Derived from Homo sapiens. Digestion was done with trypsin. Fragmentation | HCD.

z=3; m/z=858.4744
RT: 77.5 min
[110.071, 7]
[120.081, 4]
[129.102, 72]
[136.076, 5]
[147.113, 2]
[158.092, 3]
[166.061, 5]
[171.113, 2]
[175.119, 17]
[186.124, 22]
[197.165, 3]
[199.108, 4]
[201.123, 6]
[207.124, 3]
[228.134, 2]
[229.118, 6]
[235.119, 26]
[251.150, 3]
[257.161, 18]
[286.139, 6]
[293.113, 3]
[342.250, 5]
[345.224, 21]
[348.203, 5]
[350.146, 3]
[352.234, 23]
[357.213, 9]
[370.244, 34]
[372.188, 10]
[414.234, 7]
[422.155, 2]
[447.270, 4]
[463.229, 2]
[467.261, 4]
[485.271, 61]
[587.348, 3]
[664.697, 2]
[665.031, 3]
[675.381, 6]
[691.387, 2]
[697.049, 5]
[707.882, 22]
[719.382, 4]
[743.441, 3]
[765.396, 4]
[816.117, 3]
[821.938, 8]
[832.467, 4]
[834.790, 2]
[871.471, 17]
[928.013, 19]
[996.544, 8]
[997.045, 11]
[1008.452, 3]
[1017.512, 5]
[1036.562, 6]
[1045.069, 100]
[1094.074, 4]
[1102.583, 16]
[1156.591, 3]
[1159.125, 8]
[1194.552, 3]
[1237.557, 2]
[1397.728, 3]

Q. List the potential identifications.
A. AGKLDPHLVLDQLRC[Carbamidomethyl]NGVLEGIR
Match confidence: 99%

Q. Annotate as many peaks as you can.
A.
y18^2	1045.069
b5	485.271
b4	370.244
PH internal	235.119
b4-H2O	352.234
GK internal	186.124
y12^2	707.882
y3	345.224
y16^2	928.013
b3	257.161
y15^2	871.471
y1	175.119
y19^2	1102.583
y17^2+i	997.045
KLD internal	357.213
y20^2	1159.125
y17^2	996.544
y14^2	821.938
H immonium	110.071
GKLD internal	414.234
PHLVLD internal	675.381
y18-NH3^2	1036.562
LD-CO internal	201.123
LD internal	229.118
a4	342.250
y9	1017.512
PHL internal	348.203
b7	719.382
PHLV internal	447.270
b5-H2O	467.261
y13^2	765.396
b8	832.467
y19-NH3^2	1094.074
b3-H2O^2	120.081
DPH internal	350.146
HL internal	251.150
y1-NH3	158.092
PH-CO internal	207.124
y5	587.348
y12-NH3	1397.728
y10-NH3	1156.591
y7	743.441
y22^3	834.790
LDPH internal	463.229
GI internal	171.113
a7	691.387